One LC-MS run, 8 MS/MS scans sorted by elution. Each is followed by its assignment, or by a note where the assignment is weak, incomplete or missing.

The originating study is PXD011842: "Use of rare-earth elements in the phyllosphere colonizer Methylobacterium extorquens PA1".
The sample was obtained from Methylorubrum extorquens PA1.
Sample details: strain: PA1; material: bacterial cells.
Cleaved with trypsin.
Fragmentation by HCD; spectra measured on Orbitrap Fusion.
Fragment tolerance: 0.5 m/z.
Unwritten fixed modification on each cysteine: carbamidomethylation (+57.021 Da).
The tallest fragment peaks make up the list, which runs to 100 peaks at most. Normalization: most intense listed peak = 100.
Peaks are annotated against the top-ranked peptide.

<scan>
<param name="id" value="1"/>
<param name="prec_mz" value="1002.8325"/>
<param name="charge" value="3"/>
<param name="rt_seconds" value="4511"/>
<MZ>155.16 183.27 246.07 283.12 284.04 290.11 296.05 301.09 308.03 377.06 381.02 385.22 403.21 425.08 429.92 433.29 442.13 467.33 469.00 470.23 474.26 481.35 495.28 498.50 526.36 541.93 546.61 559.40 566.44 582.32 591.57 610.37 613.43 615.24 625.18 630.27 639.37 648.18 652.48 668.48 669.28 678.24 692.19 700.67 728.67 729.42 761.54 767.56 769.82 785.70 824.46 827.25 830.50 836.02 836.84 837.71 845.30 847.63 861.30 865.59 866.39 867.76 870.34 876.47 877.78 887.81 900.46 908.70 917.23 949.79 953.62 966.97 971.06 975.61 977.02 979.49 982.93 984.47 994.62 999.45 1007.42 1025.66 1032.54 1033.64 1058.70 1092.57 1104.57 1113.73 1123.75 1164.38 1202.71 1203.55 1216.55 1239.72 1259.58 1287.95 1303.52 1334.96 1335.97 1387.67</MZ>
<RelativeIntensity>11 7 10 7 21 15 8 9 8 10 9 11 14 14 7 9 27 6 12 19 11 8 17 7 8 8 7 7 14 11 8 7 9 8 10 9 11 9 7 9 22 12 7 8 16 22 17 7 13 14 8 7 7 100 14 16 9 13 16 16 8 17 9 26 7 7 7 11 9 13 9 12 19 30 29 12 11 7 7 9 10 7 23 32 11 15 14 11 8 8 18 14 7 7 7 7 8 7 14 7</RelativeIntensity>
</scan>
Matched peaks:
ion	m/z
y2	290.11
y3	403.21
y4	474.26
y7	761.54
y8	876.47
y9	975.61
y10	1032.54
y12	1202.71
y15	1387.67
y18 2+	836.02
b7	669.28
b11	979.49
b12	1092.57
y3-H2O	385.22
b7-NH3	652.48
b14-H2O	1216.55
y12 13C	1203.55
Likeliest peptide: GGLPSEQPAAAIAATPGEGGAGLGVDDTAAIDR with an M+1 precursor
ID confidence: very likely
Modifications: none
Molecular formula: C126H205N37O48
Bond coverage: 13 of 32

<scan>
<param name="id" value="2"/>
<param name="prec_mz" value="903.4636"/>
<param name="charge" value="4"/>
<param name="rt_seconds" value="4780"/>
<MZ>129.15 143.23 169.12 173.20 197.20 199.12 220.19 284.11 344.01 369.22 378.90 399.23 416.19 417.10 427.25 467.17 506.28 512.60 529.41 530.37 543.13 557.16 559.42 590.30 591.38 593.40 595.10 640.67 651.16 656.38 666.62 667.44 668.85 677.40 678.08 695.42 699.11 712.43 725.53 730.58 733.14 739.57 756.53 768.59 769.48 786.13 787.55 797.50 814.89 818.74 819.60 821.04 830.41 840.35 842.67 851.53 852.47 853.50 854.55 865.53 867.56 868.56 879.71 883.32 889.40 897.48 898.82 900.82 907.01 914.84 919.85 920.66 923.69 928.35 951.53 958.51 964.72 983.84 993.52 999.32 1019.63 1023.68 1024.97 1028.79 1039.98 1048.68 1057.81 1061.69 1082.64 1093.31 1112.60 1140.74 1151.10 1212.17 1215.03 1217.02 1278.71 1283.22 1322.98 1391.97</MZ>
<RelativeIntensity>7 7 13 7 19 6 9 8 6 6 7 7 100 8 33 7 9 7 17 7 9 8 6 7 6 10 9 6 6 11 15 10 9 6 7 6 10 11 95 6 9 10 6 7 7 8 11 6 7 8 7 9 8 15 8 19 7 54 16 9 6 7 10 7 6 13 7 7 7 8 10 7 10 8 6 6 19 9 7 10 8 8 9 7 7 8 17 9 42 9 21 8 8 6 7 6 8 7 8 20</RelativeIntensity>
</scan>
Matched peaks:
ion	m/z
y6	756.53
y7	853.50
y7 2+	427.25
y9	1023.68
b7	787.55
b10	1112.60
b18 2+	964.72
b20 2+	1057.81
b21 2+	1093.31
b26 2+	1322.98
b27 3+	919.85
y3-H2O	399.23
b7-H2O	769.48
a1	129.15
a5	529.41
b9 or b19-H2O 2+	999.32
y7 13C	854.55
Likeliest peptide: RAEISDDPDLKPGTYAVVSVADEGTGIPPEILER with an M+1 precursor
ID confidence: near certain
Modifications: none
Molecular formula: C157H253N41O56
Bond coverage: 9 of 33

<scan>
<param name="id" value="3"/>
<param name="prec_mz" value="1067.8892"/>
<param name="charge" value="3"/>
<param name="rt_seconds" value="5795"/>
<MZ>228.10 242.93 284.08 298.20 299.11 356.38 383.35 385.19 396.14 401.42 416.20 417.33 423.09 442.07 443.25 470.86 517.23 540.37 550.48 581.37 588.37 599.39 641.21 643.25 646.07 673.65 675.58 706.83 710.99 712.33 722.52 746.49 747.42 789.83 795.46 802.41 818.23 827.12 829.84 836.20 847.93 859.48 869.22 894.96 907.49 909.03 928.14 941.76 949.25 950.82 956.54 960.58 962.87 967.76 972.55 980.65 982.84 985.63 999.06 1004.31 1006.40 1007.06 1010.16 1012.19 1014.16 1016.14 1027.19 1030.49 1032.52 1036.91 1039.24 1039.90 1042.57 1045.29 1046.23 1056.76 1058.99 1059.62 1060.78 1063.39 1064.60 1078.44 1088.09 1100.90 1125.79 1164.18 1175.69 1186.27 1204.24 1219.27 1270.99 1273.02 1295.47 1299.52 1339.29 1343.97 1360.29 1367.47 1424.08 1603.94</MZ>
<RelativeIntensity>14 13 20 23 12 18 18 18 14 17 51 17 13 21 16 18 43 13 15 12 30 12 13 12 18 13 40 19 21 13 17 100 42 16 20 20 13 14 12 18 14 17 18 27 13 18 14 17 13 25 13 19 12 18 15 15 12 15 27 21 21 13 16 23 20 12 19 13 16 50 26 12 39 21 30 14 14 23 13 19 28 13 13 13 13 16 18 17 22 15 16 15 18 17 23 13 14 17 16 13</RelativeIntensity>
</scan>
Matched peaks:
ion	m/z
y4	416.20
y5	517.23
y6	588.37
y7	675.58
y8	746.49
y9	859.48
y10	960.58
y11	1059.62
y28 2+	1424.08
b3	284.08
b11 2+	550.48
y11-NH3 or y21-H2O 2+	1042.57
y4 13C	417.33
y8 13C	747.42
y11 13C	1060.78
Likeliest peptide: VALATDARVDSIAGDFPAEEIVTIASATPSGR with an M+1 precursor
ID confidence: very likely
Modifications: none
Molecular formula: C138H226N38O49
Bond coverage: 11 of 31

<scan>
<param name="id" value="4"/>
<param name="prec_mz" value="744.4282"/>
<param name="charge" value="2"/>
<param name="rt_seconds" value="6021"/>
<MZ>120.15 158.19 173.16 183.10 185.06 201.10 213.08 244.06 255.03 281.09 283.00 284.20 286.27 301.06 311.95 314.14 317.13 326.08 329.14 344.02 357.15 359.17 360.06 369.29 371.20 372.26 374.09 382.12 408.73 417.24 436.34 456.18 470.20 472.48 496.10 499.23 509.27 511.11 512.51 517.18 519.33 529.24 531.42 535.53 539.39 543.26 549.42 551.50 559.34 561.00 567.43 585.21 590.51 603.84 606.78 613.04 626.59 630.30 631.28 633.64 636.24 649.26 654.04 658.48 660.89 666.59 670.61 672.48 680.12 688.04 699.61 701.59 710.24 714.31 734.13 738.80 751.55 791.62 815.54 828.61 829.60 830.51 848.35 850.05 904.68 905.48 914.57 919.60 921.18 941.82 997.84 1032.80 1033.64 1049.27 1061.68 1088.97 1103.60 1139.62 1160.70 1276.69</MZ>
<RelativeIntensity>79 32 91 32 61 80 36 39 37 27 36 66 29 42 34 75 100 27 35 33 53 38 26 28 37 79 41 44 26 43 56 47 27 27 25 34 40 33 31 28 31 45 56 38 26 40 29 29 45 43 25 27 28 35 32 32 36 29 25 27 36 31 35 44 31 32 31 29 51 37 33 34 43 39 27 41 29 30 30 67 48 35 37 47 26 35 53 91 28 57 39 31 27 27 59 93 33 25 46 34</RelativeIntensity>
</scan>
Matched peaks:
ion	m/z
y4	472.48
y6	658.48
y8	828.61
y9	941.82
y10	1088.97
b3	244.06
b4	301.06
imm F	120.15
Likeliest peptide: AN[Deamidated]GGVFLGLEGIVIK
ID confidence: very likely
Modifications: deamidation on N2
Molecular formula: C69H114N16O20
Bond coverage: 7 of 14

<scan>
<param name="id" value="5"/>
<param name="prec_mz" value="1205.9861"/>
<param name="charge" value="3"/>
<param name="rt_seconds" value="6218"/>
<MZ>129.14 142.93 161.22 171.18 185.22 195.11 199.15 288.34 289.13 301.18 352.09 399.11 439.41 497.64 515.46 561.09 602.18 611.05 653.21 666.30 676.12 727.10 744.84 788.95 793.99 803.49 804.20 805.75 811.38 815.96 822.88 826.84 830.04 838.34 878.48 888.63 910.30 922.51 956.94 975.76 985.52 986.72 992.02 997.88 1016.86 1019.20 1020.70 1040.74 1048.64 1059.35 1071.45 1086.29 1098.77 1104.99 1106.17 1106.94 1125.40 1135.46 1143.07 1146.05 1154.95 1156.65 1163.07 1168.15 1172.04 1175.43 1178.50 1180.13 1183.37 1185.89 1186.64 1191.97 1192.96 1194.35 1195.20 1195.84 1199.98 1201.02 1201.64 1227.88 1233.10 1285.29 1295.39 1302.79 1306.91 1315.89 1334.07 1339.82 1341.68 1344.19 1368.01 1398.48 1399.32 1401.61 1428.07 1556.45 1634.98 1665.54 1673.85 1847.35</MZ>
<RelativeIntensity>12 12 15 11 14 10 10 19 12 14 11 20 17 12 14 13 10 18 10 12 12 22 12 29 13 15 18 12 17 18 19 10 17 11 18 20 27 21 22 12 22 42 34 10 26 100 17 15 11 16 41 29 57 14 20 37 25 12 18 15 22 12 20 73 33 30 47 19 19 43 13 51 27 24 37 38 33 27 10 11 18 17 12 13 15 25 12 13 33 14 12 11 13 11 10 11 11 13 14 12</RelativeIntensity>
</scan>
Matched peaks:
ion	m/z
y2	288.34
y8	888.63
y9	985.52
y12	1339.82
y19 2+	992.02
y22 2+	1163.07
y25 2+	1341.68
y33 3+	1168.15
b23 2+	1195.20
b25 2+	1315.89
b30 2+	1556.45
b13-H2O	1401.61
b16-NH3	1673.85
b25-H2O 2+	1306.91
y10 or y21 2+	1098.77
parent-H2O 3+	1199.98
Likeliest peptide: LEFGDGSIDVTREVDGGLQTVSLKLPAIVTTDLR with an M+1 precursor
ID confidence: toss-up

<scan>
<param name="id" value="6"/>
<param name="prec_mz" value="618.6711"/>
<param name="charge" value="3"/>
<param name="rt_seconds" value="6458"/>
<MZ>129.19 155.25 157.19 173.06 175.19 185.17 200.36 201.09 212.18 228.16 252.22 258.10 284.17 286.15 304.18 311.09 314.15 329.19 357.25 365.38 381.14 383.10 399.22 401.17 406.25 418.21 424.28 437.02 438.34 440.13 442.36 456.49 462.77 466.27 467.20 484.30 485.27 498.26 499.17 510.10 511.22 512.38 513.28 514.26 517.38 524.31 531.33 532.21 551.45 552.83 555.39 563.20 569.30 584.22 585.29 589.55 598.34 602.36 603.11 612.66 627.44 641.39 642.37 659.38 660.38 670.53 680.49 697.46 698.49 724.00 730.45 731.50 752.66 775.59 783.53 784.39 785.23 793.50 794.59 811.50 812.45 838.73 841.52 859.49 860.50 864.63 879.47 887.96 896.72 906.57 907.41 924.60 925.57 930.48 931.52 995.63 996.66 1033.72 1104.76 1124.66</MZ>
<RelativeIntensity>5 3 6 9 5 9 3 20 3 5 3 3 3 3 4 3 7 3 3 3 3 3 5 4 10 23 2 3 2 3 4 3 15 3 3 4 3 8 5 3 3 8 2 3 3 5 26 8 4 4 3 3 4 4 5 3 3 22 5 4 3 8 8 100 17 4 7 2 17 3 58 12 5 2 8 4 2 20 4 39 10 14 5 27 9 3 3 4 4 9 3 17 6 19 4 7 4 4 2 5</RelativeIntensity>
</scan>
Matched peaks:
ion	m/z
y1	175.19
y2	304.18
y3	418.21
y4	531.33
y5	602.36
y6	659.38
y7	730.45
y8	859.49
y9	930.48
b3	399.22
b4	512.38
b5	641.39
b6	698.49
b7	811.50
b7 2+	406.25
b8	924.60
b8 2+	462.77
b9	995.63
b9 2+	498.26
b10	1124.66
y1-H2O	157.19
y2-H2O	286.15
y3-NH3	401.17
b2-H2O	252.22
b8-H2O	906.57
a7	783.53
y4 13C	532.21
y6 13C	660.38
y7 13C	731.50
b7 13C	812.45
y8 13C	860.50
b8-H2O 13C	907.41
b8 13C	925.57
y9 13C	931.52
b9 13C	996.66
Likeliest peptide: [Formyl]-LKELEGLLAEAGALNER
ID confidence: likely

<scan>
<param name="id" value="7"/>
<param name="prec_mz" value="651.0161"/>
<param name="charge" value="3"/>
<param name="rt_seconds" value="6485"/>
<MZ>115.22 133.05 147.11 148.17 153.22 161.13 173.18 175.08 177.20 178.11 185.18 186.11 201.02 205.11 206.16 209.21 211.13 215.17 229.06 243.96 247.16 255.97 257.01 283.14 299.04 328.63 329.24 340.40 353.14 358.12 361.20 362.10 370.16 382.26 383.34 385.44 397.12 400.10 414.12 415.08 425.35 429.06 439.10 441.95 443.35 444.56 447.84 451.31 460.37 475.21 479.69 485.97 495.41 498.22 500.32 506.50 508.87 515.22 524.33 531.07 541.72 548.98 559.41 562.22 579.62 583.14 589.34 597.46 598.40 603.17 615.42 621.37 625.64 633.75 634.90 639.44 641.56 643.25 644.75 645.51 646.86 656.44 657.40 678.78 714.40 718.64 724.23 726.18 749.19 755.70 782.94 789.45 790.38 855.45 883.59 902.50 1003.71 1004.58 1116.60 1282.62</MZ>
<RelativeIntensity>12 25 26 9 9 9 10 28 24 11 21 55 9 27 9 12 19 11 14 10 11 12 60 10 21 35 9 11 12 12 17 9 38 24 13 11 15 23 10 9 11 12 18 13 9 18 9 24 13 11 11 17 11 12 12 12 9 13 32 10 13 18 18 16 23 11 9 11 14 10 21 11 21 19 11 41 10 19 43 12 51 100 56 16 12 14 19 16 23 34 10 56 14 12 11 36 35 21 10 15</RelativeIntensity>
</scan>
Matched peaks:
ion	m/z
y1	175.08
y5	559.41
y6	656.44
y6 2+	328.63
y10 2+	548.98
y12	1282.62
y17 2+	883.59
b2	186.11
b3	257.01
b4	370.16
b9	855.45
b13-H2O 2+	639.44
a3	229.06
y14 2+ or y7	755.70
y6 13C	657.40
Likeliest peptide: [Carbamyl]-AAALAPMEGLDLVPPVTSR
ID confidence: very likely
Modifications: carbamylation on the N-terminus
Molecular formula: C85H143N23O27S
Bond coverage: 8 of 18

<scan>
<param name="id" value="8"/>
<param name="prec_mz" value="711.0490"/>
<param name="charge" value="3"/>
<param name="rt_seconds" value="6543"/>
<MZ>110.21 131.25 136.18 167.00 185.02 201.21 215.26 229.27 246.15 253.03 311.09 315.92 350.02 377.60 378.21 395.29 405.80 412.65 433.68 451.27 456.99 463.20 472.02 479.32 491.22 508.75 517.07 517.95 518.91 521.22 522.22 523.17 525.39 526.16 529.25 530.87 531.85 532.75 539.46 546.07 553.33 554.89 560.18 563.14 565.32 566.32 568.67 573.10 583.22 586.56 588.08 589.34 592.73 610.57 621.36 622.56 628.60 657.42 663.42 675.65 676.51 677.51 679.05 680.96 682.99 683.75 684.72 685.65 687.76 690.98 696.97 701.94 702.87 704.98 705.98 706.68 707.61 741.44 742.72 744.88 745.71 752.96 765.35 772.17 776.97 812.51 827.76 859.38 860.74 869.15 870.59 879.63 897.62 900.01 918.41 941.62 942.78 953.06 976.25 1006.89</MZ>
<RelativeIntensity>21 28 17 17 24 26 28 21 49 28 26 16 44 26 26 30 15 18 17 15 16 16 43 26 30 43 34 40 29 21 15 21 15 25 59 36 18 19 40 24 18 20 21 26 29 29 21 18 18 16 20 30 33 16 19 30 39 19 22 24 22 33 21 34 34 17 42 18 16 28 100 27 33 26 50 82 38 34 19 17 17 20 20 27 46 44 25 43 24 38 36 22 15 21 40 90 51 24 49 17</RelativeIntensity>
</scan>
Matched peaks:
ion	m/z
y2	246.15
y5	529.25
y6	628.60
y7	741.44
y8	870.59
y9	941.62
y14 2+	776.97
y15 2+	812.51
y16 2+	869.15
y17 2+	918.41
y18 2+	976.25
b3	395.29
b9 2+	539.46
imm H	110.21
y9 13C	942.78
Likeliest peptide: [Carbamyl]-HDVIAFLTHLAEIVGPEAR
ID confidence: likely